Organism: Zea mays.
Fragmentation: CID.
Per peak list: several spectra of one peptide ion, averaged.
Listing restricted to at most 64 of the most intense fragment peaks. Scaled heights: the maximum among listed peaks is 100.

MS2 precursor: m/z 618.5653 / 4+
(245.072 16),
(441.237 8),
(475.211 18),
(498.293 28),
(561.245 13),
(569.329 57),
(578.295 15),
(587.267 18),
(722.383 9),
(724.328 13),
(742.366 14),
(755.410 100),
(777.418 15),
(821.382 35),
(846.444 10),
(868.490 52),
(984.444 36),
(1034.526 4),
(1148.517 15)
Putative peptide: EDLYYPHPFVQDVLWATLHK
Assignment confidence: fairly confident, 90%
Calculated monoisotopic mass: 2470.2321 Da
Explained intensity: 63%
Residues the ladder does not order: E1-D2, L3-H7, P8-V13, T17-K20
Fragment matches:
mz,ion
755.41,y6
569.33,y5
868.49,y7
498.29,y4
587.27,int PFVQD
245.07,b2
777.42,y13 2+
578.30,int PHPFV